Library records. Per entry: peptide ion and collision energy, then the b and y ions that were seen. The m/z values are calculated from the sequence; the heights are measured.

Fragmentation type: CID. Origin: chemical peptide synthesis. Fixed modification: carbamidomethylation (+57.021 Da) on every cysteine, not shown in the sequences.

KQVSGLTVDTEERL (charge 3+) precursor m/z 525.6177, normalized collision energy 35
209.126 (I=1) (y3++)
222.134 (I=1) (b4++)
257.161 (I=9) (b2)
273.648 (I=13) (y4++)
288.203 (I=48) (y2)
307.187 (I=9) (b6++)
324.172 (I=86) (y5++)
356.229 (I=49) (b3)
357.711 (I=126) (b7++)
381.685 (I=110) (y6++)
407.245 (I=236) (b8++)
417.246 (I=271) (y3)
431.219 (I=153) (y7++)
443.261 (I=13) (b4)
464.759 (I=234) (b9++)
500.283 (I=125) (b5)
515.282 (I=325) (b10++)
538.285 (I=6) (y9++)
546.288 (I=213) (y4)
566.796 (I=13) (y10++)
579.804 (I=318) (b11++)
610.312 (I=20) (y11++)
613.367 (I=191) (b6)
644.325 (I=60) (b12++)
647.336 (I=207) (y5)
659.846 (I=12) (y12++)
714.414 (I=483) (b7)
722.376 (I=1000) (b13++)
723.875 (I=252) (y13++)
762.363 (I=461) (y6)
813.483 (I=177) (b8)
861.431 (I=38) (y7)
928.510 (I=41) (b9)
962.479 (I=5) (y8)
1029.557 (I=5) (b10)

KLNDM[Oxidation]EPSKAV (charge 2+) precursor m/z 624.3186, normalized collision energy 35
189.123 (I=54) (y2)
242.186 (I=23) (b2)
251.155 (I=2) (y5++)
317.218 (I=62) (y3)
356.229 (I=53) (b3)
374.171 (I=28) (b6++)
389.194 (I=3) (y7++)
404.250 (I=19) (y4)
422.697 (I=17) (b7++)
446.708 (I=1) (y8++)
466.213 (I=8) (b8++)
471.256 (I=776) (b4)
501.303 (I=479) (y5)
503.729 (I=20) (y9++)
530.261 (I=222) (b9++)
560.271 (I=60) (y10++)
565.779 (I=1000) (b10++)
618.292 (I=12) (b5)
630.346 (I=8) (y6)
747.334 (I=528) (b6)
777.381 (I=739) (y7)
844.387 (I=65) (b7)
892.408 (I=60) (y8)
931.419 (I=538) (b8)
1006.451 (I=115) (y9)
1059.514 (I=266) (b9)
1119.535 (I=148) (y10)
1130.551 (I=11) (b10)

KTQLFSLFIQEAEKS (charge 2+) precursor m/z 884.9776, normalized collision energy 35
358.208 (I=39) (b3)
363.187 (I=58) (y3)
434.225 (I=193) (y4)
471.293 (I=151) (b4)
476.243 (I=15) (y8++)
483.276 (I=24) (b8++)
532.785 (I=6) (y9++)
563.267 (I=208) (y5)
576.301 (I=8) (y10++)
603.848 (I=26) (b10++)
618.361 (I=408) (b5)
668.369 (I=75) (b11++)
691.326 (I=310) (y6)
703.888 (I=44) (b12++)
705.393 (I=143) (b6)
706.377 (I=50) (y12++)
768.409 (I=74) (b13++)
770.406 (I=33) (y13++)
804.410 (I=417) (y7)
818.477 (I=601) (b7)
820.930 (I=89) (y14++)
832.456 (I=241) (b14++)
951.478 (I=781) (y8)
965.545 (I=440) (b8)
1064.562 (I=351) (y9)
1078.630 (I=894) (b9)
1151.594 (I=975) (y10)
1206.688 (I=413) (b10)
1298.663 (I=767) (y11)
1335.731 (I=364) (b11)
1406.768 (I=465) (b12)
1411.747 (I=328) (y12)
1535.810 (I=1000) (b13)
1539.805 (I=172) (y13)
1640.853 (I=252) (y14)
1663.905 (I=1) (b14)

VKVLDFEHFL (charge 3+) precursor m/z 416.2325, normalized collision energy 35
132.102 (I=36) (y1)
164.123 (I=1) (b3++)
220.665 (I=14) (b4++)
228.171 (I=59) (b2)
273.140 (I=12) (y4++)
278.179 (I=363) (b5++)
279.170 (I=146) (y2)
327.239 (I=39) (b3)
346.674 (I=436) (y5++)
351.713 (I=150) (b6++)
404.187 (I=140) (y6++)
416.229 (I=10) (y3)
416.234 (I=10) (b7++)
440.323 (I=105) (b4)
460.729 (I=29) (y7++)
484.764 (I=181) (b8++)
510.263 (I=213) (y8++)
545.272 (I=488) (y4)
555.350 (I=274) (b5)
558.298 (I=473) (b9++)
574.311 (I=1000) (y9++)
692.340 (I=379) (y5)
702.419 (I=22) (b6)
807.367 (I=89) (y6)
831.461 (I=2) (b7)
920.451 (I=6) (y7)
968.520 (I=7) (b8)
1019.520 (I=2) (y8)